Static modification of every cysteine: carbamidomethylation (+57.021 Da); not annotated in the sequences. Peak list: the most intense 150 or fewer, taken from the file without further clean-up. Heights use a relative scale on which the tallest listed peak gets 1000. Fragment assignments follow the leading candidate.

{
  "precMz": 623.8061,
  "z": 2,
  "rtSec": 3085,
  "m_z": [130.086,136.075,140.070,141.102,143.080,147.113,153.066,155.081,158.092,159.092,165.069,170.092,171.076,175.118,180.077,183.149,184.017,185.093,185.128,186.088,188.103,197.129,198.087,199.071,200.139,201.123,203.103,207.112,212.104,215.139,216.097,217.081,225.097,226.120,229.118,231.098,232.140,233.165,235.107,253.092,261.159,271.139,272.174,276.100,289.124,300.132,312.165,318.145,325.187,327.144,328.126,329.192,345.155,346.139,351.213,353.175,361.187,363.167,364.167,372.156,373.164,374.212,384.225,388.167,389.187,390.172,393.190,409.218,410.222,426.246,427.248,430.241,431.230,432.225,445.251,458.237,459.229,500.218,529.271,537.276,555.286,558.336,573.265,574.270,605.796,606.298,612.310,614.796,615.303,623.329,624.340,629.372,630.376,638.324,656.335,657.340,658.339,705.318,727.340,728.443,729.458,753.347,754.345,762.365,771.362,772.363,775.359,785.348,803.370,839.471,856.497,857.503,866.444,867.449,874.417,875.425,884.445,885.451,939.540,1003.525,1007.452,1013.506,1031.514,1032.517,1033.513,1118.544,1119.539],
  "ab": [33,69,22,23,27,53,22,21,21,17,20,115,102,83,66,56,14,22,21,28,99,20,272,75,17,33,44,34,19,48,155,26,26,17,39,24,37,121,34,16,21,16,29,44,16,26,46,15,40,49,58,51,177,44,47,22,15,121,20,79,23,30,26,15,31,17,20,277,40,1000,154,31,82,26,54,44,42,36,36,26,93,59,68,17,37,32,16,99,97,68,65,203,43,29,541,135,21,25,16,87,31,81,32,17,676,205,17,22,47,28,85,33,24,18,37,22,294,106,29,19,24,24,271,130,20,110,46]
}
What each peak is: 232.140 -> y(2), 329.192 -> y(3), 426.246 -> y(4), 555.286 -> y(5), 656.335 -> y(6), 771.362 -> y(7), 884.445 -> y(8), 1031.514 -> y(9), 1118.544 -> y(10), 216.097 -> b(2), 363.167 -> b(3), 312.165 -> y(3)-NH3, 409.218 -> y(4)-NH3, 537.276 -> y(5)-H2O, 638.324 -> y(6)-H2O, 753.347 -> y(7)-H2O, 1013.506 -> y(9)-H2O, 198.087 -> b(2)-H2O, 199.071 -> b(2)-NH3, 345.155 -> b(3)-H2O, 346.139 -> b(3)-NH3, 458.237 -> b(4)-H2O, 573.265 -> b(5)-H2O, 188.103 -> a(2), 614.796 -> p-H2O^2+, 201.123 -> ID-CO internal, 203.103 -> TE-CO internal, 207.112 -> SF-CO internal, 217.081 -> DT internal, 229.118 -> ID internal, 231.098 -> TE internal, 233.165 -> FI-CO internal, 235.107 -> SF internal, 261.159 -> FI internal, 351.213 -> PPR internal, 364.167 -> b(3) isotope, 410.222 -> y(4)-NH3 isotope, 427.248 -> y(4) isotope, 574.270 -> b(5)-H2O isotope, 615.303 -> p-H2O^2+ isotope, 657.340 -> y(6) isotope, 658.339 -> y(6) 2nd isotope, 754.345 -> y(7)-H2O isotope, 772.363 -> y(7) isotope, 885.451 -> y(8) isotope, 1032.517 -> y(9) isotope, 1033.513 -> y(9) 2nd isotope, 1119.539 -> y(10) isotope
Possible identities:
#1 QSFIDTEPPRG 0.99
Modified residues: none
Formula: C54H83N15O19
Error: -1.1 ppm
Matched intensity: 67%
Backbone bonds with an ion: 9 of 10
From protein: Glutathione S-transferase (gst-1, Q1LJ46)
Location: 194-204
Protein's organism: Cupriavidus metallidurans
Neutral mass: 1245.598 Da

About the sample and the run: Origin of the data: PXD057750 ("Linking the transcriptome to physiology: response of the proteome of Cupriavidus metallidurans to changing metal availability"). The sample was prepared from Cupriavidus metallidurans CH34. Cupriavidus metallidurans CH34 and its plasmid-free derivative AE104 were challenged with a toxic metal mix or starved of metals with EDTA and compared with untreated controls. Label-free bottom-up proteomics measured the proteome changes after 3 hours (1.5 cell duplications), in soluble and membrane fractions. Conditions of this sample: medium: Tris-buffered mineral salt medium with sodium gluconate. Protein digestion was performed with trypsin. Instrument used: Orbitrap Exploris 480. Fragmentation used: HCD.